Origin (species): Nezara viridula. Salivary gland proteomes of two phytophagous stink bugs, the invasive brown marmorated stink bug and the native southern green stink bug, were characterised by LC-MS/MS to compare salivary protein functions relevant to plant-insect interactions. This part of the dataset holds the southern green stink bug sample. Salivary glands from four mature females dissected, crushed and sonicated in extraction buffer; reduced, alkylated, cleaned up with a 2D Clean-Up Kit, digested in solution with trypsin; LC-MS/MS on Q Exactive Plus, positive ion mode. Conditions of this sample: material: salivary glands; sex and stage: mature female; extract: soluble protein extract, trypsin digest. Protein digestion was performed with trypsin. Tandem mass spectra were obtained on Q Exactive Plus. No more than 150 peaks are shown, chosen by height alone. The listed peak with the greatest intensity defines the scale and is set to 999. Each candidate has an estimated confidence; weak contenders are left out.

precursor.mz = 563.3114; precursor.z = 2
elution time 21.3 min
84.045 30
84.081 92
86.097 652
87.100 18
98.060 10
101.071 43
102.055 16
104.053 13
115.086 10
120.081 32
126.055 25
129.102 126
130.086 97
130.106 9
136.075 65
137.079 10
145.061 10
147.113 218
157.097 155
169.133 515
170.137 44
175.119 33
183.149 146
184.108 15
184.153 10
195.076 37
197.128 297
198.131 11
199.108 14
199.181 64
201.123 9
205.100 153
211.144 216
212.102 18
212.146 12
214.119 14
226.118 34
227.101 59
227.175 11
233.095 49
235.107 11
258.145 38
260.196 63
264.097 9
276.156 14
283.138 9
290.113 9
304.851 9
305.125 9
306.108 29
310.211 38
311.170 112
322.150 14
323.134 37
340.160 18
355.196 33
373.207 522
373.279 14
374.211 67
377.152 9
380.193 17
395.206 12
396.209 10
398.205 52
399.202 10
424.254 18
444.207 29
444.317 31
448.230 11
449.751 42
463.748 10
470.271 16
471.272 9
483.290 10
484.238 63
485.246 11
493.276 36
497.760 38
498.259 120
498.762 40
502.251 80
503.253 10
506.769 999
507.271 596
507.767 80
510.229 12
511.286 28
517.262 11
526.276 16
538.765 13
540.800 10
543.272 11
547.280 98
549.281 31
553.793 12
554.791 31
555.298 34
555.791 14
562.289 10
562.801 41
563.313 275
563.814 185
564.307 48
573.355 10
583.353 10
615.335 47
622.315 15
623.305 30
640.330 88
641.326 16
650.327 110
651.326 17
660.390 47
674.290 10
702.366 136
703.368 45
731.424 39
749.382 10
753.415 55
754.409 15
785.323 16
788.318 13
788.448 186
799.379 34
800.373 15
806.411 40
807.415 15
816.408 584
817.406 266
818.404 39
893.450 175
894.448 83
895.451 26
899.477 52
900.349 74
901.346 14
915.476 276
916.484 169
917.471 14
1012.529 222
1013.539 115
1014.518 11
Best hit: IPVNSIEPEK [99%]
PTMs: none | Chemical formula: C50H84N12O17 | Mass error: +0.5 ppm | Matched intensity: 75% | Bonds covered: 9 of 9 | Residues whose order the peaks leave open: none
Ion assignments: 84.045 is imm. E-H2O | 84.081 is imm. K-NH3 | 86.097 is imm. L/I | 87.100 is imm. L/I iso1 | 102.055 is imm. E | 129.102 is y1-H2O | 130.086 is y1-NH3 | 130.106 is y1-H2O iso1 | 147.113 is y1 | 169.133 is internal PV-CO | 170.137 is internal PV-CO iso1 | 183.149 is a2 | 184.153 is a2 iso1 | 197.128 is internal PV | 198.131 is internal PV iso1 | 199.108 is internal EP-CO | 201.123 is internal SI | 211.144 is b2 | 212.146 is b2 iso1 | 214.119 is internal VN | 227.101 is internal EP | 258.145 is y2-H2O | 276.156 is y2 | 310.211 is b3 | 311.170 is internal PVN | 355.196 is y3-H2O | 373.207 is y3 | 374.211 is y3 iso1 | 398.205 is internal PVNS | 424.254 is b4 | 444.207 is internal NSIE | 483.290 is a5 | 484.238 is y4-H2O | 493.276 is b5-H2O | 497.760 is y9-H2O(2+) | 498.259 is y9-NH3(2+) | 498.762 is y9-NH3(2+) iso1 | 502.251 is y4 | 503.253 is y4 iso1 | 506.769 is y9(2+) | 507.271 is y9(2+) iso1 | 511.286 is b5 | 554.791 is prec-NH3(2+) | 555.298 is prec-NH3(2+) iso1 | 563.313 is prec(2+) | 563.814 is prec(2+) iso1 | 615.335 is y5 | 640.330 is internal PVNSIE | 702.366 is y6 | 703.368 is y6 iso1 | 753.415 is b7 | 799.379 is y7-NH3 | 816.408 is y7 | 817.406 is y7 iso1 | 818.404 is y7 iso2 | 915.476 is y8 | 916.484 is y8 iso1 | 1012.529 is y9 | 1013.539 is y9 iso1